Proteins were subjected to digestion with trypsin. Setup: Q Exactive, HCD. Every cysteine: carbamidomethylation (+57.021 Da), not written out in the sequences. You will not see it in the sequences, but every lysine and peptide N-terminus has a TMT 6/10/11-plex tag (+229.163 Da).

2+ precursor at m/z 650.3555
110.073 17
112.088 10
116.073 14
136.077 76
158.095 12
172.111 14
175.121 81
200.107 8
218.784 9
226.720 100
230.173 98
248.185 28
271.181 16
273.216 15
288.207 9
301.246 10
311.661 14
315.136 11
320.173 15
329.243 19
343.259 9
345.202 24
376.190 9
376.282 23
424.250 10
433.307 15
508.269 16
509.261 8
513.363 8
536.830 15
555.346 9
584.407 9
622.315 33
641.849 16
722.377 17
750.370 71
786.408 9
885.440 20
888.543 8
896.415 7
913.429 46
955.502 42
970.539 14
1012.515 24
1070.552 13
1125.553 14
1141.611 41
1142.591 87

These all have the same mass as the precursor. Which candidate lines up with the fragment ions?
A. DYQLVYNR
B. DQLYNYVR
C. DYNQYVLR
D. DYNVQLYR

C fits best. b and y ions matched in the spectrum: 5 for A, 4 for B, 9 for C and 6 for D.

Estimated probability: 99%
Annotation: y1 175.121, y2 288.207, y7 955.502, b1 345.202, b2 508.269, b3 622.315, b4 750.370, b5 913.429, b6 1012.515, y1-NH3 158.095, y2-NH3 271.181, b5-NH3 896.415, a4 722.377, a5 885.440, precursor-NH3++ 641.849, immonium R-NH3 112.088, immonium Y 136.077, tag ion 230.173